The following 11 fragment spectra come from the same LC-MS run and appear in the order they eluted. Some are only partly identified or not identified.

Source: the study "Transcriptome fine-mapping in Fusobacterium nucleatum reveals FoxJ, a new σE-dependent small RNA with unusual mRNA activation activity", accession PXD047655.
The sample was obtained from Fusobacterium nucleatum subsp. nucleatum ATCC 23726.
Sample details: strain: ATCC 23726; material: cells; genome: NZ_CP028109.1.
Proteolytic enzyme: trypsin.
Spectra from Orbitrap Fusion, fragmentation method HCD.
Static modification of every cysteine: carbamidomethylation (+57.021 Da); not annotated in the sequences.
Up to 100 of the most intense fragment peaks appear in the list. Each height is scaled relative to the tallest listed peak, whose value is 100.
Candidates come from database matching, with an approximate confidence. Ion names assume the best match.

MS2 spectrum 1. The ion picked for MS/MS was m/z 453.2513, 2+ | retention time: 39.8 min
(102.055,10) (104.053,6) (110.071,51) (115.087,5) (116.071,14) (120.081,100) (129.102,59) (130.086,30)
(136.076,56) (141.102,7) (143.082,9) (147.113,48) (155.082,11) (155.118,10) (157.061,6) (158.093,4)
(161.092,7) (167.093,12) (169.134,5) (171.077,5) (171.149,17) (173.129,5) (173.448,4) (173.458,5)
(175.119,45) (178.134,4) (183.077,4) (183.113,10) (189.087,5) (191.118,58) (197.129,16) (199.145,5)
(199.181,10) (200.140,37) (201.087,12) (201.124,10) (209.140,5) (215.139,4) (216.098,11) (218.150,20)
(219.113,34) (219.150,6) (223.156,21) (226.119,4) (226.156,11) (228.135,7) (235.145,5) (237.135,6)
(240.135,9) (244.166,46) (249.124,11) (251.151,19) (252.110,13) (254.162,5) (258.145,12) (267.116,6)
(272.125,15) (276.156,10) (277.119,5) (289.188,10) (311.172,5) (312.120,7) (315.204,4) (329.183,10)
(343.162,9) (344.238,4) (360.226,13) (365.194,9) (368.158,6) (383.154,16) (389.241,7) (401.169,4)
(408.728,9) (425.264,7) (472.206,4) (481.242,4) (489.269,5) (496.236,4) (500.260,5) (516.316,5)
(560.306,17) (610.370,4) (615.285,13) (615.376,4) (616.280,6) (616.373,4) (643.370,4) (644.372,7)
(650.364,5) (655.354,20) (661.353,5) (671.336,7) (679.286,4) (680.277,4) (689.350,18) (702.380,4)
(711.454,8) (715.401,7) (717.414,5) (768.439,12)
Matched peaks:
ion	m/z
imm. E	102.06
y1-H2O	129.10
y1-NH3	130.09
y1	147.11
a2	161.09
b2-H2O	171.08
b2	189.09
y2-H2O	258.15
b3-H2O	272.13
y2	276.16
y3	389.24
y5	616.37
y6	717.41
Suggested sequence: STTNIIEK [fairly high]
Probable co-eluting peptide: AFEAEAAAK (2+), giving y2 218.15, b2 219.11, y3 289.19, y4 360.23, y5 489.27, y6 560.31, y7 689.35

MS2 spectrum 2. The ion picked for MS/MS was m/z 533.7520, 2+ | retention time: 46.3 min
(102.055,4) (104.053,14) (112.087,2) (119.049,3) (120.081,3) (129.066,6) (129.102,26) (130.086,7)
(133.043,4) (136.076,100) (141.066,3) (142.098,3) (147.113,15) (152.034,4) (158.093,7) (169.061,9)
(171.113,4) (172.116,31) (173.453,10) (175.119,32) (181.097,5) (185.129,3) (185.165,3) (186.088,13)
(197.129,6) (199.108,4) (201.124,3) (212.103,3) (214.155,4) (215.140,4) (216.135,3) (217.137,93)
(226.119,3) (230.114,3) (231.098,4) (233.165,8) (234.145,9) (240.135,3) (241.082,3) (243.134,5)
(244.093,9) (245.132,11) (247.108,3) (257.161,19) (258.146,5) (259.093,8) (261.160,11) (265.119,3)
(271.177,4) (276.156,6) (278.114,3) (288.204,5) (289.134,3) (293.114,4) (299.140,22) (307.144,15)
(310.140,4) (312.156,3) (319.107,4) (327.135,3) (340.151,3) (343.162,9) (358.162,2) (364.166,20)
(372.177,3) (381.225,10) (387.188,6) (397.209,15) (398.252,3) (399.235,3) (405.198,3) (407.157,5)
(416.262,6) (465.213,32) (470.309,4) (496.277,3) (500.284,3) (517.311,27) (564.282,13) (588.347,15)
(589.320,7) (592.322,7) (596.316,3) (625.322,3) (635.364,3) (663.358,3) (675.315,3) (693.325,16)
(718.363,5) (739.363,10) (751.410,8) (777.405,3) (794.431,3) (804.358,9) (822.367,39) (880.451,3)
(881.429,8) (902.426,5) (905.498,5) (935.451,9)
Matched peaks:
ion	m/z
imm. E	102.06
imm. M	104.05
y1-H2O	129.10
y1-NH3	130.09
imm. C(cam)	133.04
y1	147.11
a2	217.14
int VTG-H2O	240.14
b2	245.13
int VTG	258.15
y2-H2O	289.13
y2	307.14
int TGC	319.11
int EEV-H2O	340.15
int EEV	358.16
y3	364.17
int IEE	372.18
int EVTG	387.19
y4	465.21
y5	564.28
y6-H2O	675.32
y6	693.33
y7-H2O	804.36
y7	822.37
y8	935.45
Suggested sequence: MIEEVTGCK [high]
Probable co-eluting peptide: QIRPNANKKPTEYATQLR (4+), giving y1 175.12, y2 288.20, b3 398.25, y3 416.26, y4 517.31, y5 588.35, y6 751.41, b7 794.43, y7 880.45

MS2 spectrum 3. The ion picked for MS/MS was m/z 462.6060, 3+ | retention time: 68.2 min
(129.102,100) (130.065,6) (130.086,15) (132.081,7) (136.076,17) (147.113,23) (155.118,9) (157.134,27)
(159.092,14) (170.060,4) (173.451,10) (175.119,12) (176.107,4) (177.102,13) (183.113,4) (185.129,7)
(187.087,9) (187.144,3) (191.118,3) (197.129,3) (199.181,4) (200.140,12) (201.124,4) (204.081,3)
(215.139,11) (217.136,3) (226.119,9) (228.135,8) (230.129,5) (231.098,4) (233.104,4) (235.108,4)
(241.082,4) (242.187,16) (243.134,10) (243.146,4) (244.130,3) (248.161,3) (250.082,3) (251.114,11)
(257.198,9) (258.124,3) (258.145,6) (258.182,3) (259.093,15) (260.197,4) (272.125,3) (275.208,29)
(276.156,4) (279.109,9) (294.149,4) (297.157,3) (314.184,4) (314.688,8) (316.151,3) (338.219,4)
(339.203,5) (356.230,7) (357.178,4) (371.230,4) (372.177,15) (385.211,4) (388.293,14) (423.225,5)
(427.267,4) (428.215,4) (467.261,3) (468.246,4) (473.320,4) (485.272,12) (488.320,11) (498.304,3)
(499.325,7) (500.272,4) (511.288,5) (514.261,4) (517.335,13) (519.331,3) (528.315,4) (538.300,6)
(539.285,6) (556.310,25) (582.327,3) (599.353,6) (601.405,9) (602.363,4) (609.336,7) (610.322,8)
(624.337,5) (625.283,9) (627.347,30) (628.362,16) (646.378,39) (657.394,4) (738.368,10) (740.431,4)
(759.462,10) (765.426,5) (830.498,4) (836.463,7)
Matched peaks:
ion	m/z
y1-H2O	129.10
y1-NH3	130.09
y1	147.11
b2-NH3	226.12
b2	243.15
y2-H2O	257.20
y2-NH3	258.18
int EAA	272.13
y2	275.21
y5-H2O^2+	314.69
b3-H2O	338.22
b3-NH3	339.20
b3	356.23
int NIE	357.18
y6-H2O^2+	371.23
int IEE	372.18
int IEAA	385.21
y3	388.29
int NIEA	428.22
b4-H2O	467.26
b4-NH3	468.25
b4	485.27
y4-H2O	499.33
int EELK	500.27
y4	517.34
a5	528.32
b5-H2O	538.30
b5-NH3	539.29
b5	556.31
a6	599.35
b6-H2O	609.34
b6-NH3	610.32
b6	627.35
y5-H2O	628.36
y5	646.38
b7	740.43
y6	759.46
y7	830.50
Suggested sequence: KNIEAAIEELKK [high]

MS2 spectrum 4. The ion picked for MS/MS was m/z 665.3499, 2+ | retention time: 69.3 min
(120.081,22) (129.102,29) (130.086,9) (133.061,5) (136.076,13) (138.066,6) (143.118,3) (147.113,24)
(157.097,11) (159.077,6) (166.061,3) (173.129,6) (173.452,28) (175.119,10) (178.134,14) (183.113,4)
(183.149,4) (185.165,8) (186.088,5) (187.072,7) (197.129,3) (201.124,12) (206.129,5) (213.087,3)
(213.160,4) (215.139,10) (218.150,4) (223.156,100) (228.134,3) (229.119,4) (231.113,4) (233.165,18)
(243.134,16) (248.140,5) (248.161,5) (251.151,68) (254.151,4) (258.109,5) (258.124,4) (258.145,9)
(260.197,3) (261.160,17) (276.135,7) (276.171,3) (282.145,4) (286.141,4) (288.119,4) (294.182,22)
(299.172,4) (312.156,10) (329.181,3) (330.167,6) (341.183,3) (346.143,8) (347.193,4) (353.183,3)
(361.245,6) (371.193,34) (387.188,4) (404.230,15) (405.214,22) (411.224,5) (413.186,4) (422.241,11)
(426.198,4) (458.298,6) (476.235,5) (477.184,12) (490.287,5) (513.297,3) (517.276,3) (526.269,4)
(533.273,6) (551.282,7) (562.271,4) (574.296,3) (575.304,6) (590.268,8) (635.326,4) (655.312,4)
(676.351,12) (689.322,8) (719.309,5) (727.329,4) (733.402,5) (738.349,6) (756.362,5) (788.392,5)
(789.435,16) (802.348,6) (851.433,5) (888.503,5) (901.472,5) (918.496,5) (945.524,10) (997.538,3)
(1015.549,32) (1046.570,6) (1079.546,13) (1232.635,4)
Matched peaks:
ion	m/z
y1-H2O	129.10
y1-NH3	130.09
y1	147.11
a2	223.16
b2	251.15
y2	260.20
y3	361.25
int PTMM(ox)	477.18
y4	490.29
int PTMM(ox)I	590.27
int PTMM(ox)IE	719.31
b6	727.33
y8-CH4SO	918.50
y9-CH4SO	1015.55
y9	1079.55
Suggested sequence: HLPTMM(ox)IETIK [medium] / HLPTM(ox)MIETIK [very low]
Too few site-determining ions to place the modification firmly.

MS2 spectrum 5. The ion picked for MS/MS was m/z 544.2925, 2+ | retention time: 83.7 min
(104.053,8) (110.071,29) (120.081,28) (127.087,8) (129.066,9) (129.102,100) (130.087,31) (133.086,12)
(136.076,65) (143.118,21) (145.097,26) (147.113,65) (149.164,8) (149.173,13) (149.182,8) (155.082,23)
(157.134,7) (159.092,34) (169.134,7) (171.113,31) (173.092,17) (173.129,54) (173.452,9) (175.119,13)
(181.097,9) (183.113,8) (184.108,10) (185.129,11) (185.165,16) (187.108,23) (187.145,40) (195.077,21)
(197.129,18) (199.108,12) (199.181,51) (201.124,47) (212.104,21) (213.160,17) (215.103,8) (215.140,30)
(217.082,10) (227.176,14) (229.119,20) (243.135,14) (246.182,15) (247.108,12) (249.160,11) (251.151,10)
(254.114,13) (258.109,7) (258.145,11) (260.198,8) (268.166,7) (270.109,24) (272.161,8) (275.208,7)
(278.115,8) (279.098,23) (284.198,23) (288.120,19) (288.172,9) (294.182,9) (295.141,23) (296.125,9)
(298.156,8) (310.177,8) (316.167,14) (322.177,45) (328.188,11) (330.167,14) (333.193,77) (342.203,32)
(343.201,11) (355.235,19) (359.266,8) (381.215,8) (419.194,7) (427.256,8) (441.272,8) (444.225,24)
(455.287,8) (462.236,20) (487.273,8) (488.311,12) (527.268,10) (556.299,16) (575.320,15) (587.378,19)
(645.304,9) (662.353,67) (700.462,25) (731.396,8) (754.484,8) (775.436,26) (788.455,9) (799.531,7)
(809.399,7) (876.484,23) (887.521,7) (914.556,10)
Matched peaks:
ion	m/z
y1-H2O	129.10
y1-NH3	130.09
y1	147.11
imm. W	159.09
a2	184.11
b2-NH3	195.08
b2	212.10
b3-H2O	295.14
b3-NH3	296.13
y2-NH3	316.17
int SLE	330.17
y2	333.19
y3-H2O	444.23
y3	462.24
y8^2+	487.27
y4	575.32
y5	662.35
y6	775.44
y7	876.48
Suggested sequence: NPTISLEWK [high]

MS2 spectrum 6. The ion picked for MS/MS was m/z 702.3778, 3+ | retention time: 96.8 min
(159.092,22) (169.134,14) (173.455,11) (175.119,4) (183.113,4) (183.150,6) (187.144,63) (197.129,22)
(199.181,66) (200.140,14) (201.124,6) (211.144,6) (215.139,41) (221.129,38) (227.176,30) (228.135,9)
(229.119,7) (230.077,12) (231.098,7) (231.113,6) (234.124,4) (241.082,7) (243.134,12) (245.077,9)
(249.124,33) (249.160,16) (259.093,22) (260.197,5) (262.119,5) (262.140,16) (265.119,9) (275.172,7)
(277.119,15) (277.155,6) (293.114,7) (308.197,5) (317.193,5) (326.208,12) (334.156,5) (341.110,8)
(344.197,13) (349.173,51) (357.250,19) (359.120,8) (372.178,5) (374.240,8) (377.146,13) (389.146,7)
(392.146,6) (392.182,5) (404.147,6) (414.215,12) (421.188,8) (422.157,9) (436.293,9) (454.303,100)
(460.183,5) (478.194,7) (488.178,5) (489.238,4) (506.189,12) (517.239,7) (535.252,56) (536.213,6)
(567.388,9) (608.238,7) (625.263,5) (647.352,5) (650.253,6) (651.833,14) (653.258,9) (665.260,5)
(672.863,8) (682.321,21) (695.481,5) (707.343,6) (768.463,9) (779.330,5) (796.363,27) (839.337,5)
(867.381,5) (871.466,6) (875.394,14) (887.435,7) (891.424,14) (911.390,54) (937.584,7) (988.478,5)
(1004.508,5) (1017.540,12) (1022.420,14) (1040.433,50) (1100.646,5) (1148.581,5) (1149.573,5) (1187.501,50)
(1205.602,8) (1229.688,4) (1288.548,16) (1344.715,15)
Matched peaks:
ion	m/z
a2	199.18
b2	227.18
y2	260.20
y3	357.25
y4-H2O	436.29
y4	454.30
y5	567.39
y11^2+	672.86
y6	695.48
y8	937.58
y9	1100.65
y10	1229.69
y11	1344.72
Suggested sequence: LLEEYIDEYNQKLPPLK [high]
Probable co-eluting peptide: LTFEDNFWSDK (2+), giving b2 215.14, y2 262.14, y3 349.17, y4 535.25, y5 682.32, y6 796.36, y7 911.39, y8 1040.43, y9 1187.50, y10 1288.55

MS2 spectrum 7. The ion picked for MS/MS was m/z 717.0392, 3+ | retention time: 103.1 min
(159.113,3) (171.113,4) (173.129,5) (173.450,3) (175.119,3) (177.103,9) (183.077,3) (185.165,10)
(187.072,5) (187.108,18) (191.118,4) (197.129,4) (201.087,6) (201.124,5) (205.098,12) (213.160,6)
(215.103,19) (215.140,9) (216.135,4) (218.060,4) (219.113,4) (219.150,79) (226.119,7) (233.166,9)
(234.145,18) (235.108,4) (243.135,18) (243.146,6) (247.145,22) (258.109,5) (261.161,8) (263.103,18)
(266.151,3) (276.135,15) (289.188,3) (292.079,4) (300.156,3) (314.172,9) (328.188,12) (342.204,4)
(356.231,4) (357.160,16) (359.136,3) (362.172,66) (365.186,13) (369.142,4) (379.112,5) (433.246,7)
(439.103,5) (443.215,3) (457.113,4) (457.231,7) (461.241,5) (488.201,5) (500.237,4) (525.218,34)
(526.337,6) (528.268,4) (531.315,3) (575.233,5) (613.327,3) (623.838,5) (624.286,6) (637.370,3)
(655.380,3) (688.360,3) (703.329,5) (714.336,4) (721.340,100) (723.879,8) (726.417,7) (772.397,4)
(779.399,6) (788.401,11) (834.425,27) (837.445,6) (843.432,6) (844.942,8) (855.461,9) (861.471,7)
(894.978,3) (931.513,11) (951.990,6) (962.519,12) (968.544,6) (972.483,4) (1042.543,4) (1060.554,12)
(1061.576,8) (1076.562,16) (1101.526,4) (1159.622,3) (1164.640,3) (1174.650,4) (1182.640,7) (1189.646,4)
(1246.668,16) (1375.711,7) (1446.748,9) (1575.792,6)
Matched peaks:
ion	m/z
int GL	171.11
int EA-H2O	183.08
int VI-CO	185.17
int EG	187.07
int DV-CO	187.11
int PV	197.13
int EA	201.09
int VI	213.16
int DV	215.10
int IE-CO	215.14
y2-H2O	216.14
a2	219.15
y2	234.15
int FD-CO	235.11
int IE	243.14
int NK	243.15
b2	247.15
int AEG	258.11
int FD	263.10
int CM	292.08
int EGL	300.16
int IEA	314.17
int DVI	328.19
int VIE	342.20
int LNK	356.23
int PVC	357.16
b3	362.17
y3	365.19
int CMS	379.11
a4	433.25
int IEAE	443.22
int DVIE	457.23
b4	461.24
int PVCM	488.20
y4	525.22
int PVCMS	575.23
y11^2+	623.84
y5	624.29
y12^2+	688.36
y6-H2O	703.33
y6	721.34
y13^2+	723.88
y14-H2O^2+	779.40
y14^2+	788.40
y7	834.43
y15^2+	844.94
y17^2+	951.99
y8	962.52
y9	1076.56
y10	1189.65
y11	1246.67
y12	1375.71
y13	1446.75
y14	1575.79
Suggested sequence: VFDVIEAEGLNKLPVCMSK [high]
Probable co-eluting peptide: GFAVEGTLEEIAAK (2+), giving b2 205.10, b3 276.14, y3 289.19, y5 531.32, y9 931.51, y10 1060.55, y11 1159.62

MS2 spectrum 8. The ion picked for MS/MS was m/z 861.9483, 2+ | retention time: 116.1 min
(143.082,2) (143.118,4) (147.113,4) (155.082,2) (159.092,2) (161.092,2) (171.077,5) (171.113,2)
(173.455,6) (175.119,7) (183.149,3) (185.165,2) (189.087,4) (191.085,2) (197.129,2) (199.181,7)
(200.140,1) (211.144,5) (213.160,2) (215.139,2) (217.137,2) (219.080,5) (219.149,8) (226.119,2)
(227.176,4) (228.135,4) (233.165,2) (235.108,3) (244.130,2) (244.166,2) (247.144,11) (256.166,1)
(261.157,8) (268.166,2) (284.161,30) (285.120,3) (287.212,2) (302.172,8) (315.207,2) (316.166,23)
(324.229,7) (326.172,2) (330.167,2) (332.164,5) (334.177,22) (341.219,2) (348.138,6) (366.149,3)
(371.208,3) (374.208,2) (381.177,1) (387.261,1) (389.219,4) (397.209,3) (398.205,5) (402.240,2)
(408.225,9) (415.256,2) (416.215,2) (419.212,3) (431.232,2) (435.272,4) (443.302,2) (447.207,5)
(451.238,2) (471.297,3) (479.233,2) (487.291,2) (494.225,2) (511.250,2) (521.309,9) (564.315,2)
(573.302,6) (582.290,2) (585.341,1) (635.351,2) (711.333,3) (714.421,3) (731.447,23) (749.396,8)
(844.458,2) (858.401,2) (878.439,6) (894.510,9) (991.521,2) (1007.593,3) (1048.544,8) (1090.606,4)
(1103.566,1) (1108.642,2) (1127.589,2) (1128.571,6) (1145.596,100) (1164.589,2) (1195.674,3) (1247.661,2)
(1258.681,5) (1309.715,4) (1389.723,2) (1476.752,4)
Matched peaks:
ion	m/z
int GL-CO	143.12
int PG	155.08
int GL	171.11
y1	175.12
int IP-CO	183.15
int SM-CO	191.09
int IP	211.14
int SM	219.08
a2	219.15
int FS	235.11
b2	247.14
int IPG	268.17
b3-H2O	316.17
int SMI	332.16
b3	334.18
int FSM-H2O	348.14
int FSM	366.15
int PGLE	397.21
y3	435.27
b4-H2O	447.21
int FSMI	479.23
int PGLEN	511.25
y4	564.32
y10^2+	573.30
int PGLENA	582.29
y5	635.35
y6	749.40
y7	878.44
y8	991.52
y9	1048.54
y10-H2O	1127.59
y10-NH3	1128.57
y10	1145.60
y11	1258.68
y12	1389.72
y13	1476.75
Suggested sequence: VFSMIPGLENAEFIR [high]
Probable co-eluting peptide: STLINSTLYPILFNK (2+), giving y1 147.11, b2 189.09, y2 261.16, b3 302.17, y3 408.23, b4 415.26, y4 521.31, y6 731.45, y7 894.51, y8 1007.59, y9 1108.64, y10 1195.67, y11 1309.72

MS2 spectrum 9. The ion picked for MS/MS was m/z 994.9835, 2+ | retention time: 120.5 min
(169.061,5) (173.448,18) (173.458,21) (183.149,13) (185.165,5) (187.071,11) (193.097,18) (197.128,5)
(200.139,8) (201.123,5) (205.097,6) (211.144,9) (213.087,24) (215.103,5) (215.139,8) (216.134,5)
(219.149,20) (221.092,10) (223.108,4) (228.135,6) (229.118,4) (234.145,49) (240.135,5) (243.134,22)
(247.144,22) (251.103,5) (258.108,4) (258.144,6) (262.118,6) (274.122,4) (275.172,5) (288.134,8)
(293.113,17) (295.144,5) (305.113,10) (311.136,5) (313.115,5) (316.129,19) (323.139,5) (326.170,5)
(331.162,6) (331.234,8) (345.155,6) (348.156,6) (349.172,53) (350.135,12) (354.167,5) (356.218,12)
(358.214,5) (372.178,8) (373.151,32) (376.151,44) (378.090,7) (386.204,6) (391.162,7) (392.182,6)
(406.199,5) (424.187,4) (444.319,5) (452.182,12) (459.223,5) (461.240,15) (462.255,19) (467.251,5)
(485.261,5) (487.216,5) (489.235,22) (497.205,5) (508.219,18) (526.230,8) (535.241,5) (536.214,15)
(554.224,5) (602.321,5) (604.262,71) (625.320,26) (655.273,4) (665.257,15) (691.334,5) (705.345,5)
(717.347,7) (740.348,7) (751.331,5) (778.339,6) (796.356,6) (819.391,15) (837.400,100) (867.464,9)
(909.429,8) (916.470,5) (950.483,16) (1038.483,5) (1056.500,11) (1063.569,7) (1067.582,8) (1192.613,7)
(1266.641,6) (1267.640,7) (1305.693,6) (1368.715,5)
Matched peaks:
ion	m/z
a2	219.15
b2	247.14
y3	331.23
y4	444.32
y7	867.46
y9	1067.58
Suggested sequence: FVICGCGQSIYEMLALK [fairly high]

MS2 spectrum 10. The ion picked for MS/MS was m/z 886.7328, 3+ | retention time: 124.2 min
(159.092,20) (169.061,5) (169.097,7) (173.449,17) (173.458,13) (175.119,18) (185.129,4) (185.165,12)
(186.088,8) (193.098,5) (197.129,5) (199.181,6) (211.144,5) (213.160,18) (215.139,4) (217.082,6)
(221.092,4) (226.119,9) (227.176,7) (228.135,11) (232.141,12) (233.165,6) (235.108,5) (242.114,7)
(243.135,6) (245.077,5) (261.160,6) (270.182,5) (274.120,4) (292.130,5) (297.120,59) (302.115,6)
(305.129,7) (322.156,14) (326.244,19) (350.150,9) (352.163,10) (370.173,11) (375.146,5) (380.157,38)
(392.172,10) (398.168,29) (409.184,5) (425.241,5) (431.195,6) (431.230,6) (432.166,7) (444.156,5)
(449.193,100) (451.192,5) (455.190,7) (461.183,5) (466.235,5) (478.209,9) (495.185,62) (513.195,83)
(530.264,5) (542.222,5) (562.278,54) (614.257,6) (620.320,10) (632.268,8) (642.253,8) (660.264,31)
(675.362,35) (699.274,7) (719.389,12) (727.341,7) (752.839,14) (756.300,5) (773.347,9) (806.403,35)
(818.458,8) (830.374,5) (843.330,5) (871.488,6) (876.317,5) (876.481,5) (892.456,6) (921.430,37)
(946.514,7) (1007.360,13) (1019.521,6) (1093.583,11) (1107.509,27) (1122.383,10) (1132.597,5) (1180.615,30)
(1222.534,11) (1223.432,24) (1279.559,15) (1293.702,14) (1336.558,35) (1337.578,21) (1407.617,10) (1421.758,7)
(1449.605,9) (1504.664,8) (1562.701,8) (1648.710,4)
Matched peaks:
ion	m/z
imm. W	159.09
b2-NH3	169.06
int PA	169.10
y1	175.12
b2	186.09
int GY-CO	193.10
int LI-CO	199.18
int TD	217.08
int GY	221.09
int GPA	226.12
int LI	227.18
y2	232.14
int FI-CO	233.17
int SGP	242.11
int FI	261.16
int DW-CO	274.12
b3-NH3	297.12
int DW	302.12
y3-NH3	375.15
y3	392.17
b4-NH3	398.17
y4-NH3	432.17
y4	449.19
b5-NH3	513.20
y5	562.28
b6-NH3	660.26
y6	675.36
y14^2+	752.84
b7-NH3	773.35
y7	806.40
b8-NH3	830.37
y8	921.43
y9	1107.51
y10	1222.53
y11	1279.56
y13	1407.62
y14	1504.66
y16	1648.71
Suggested sequence: QGQTDFIGYSGPAGGDWDMLIGCGR [high]

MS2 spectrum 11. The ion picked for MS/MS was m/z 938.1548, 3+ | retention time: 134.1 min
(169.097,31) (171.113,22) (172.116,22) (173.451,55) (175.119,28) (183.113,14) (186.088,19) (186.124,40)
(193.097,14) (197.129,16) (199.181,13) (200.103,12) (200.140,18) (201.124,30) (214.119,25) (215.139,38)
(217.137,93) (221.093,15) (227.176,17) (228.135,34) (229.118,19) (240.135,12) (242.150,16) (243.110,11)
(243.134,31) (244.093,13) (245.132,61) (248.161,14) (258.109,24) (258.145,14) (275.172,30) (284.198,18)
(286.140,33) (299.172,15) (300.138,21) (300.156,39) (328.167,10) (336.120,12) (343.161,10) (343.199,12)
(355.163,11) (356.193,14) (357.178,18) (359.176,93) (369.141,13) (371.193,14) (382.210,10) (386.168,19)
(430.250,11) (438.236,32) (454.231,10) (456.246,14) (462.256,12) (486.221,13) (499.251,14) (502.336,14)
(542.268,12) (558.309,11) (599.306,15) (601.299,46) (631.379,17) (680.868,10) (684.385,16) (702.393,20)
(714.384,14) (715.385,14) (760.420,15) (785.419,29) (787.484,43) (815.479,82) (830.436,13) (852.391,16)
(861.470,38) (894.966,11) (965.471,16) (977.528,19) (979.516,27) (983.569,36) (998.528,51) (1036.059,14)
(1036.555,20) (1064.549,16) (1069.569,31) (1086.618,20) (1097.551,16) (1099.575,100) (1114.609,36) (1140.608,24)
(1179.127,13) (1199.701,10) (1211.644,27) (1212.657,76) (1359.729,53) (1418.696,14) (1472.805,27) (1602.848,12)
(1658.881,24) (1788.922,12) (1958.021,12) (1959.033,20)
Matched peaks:
ion	m/z
int AAG	200.10
y2-H2O	200.14
y2-NH3	201.12
int AGN	243.11
y3-NH3	258.15
y3	275.17
int NIA	299.17
int PAM	300.14
int AGNI	356.19
int IEN	357.18
y4	438.24
int PAMIE	542.27
y5	601.30
b6-H2O	684.39
b6	702.39
y6	714.38
y7	785.42
a7	787.48
b7	815.48
b9	983.57
y10	1069.57
a10	1086.62
y21-H2O^2+	1097.55
b10	1114.61
y11	1140.61
y12	1211.64
Suggested sequence: RISPFTIPAMIENMAAGNIAIYYGAK [fairly high]
Probable co-eluting peptide: MLNVGDIIGLEGELFITHTEELTLR (3+), giving y1 175.12, b2 245.13, b3 359.18, y4 502.34, y5 631.38, y6 760.42, y7 861.47, y8 998.53, y9 1099.58, y10 1212.66, y11 1359.73, y12 1472.81, y14 1658.88, y17 1958.02